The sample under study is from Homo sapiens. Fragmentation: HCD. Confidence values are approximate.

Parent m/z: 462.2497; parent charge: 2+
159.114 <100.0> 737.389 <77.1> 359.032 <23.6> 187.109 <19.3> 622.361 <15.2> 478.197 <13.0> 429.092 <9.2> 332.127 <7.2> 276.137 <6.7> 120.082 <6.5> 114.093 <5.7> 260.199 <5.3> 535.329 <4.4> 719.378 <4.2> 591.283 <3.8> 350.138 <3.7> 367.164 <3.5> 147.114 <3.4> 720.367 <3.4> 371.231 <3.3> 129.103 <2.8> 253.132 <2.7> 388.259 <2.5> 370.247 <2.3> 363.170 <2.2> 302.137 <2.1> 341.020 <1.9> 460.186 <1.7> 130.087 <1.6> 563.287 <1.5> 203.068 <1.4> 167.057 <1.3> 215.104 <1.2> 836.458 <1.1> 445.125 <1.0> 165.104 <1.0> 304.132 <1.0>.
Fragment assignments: 147.114 (y1 +K) | 260.199 (y2 +I) | 388.259 (y3 +Q) | 535.329 (y4 +F) | 622.361 (y5 +S) | 737.389 (y6 +D) | 836.458 (y7 +V) | 187.109 (b2 +SV) | 302.137 (b3 +D) | 129.103 (y1-H2O) | 130.087 (y1-NH3) | 370.247 (y3-H2O) | 371.231 (y3-NH3) | 719.378 (y6-H2O) | 720.367 (y6-NH3) | 159.114 (a2) | 203.068 (internal DS) | 215.104 (internal VD) | 276.137 (internal FQ) | 332.127 (internal DSF-H2O) | 350.138 (internal DSF) | 363.170 (internal SFQ) | 478.197 (internal DSFQ) | 120.082 (imm. F)
First choice: SVDSFQIK
Match confidence: near certain
Alternatives: n/a
Chemical formula: C41H66N10O14
Calculated mass: 922.4760 Da
Precursor mass error: +9.6 ppm
Bond coverage: 7 of 7
Source protein: Terminal nucleotidyltransferase 5A (TENT5A, Q96IP4)
Residues: 229-236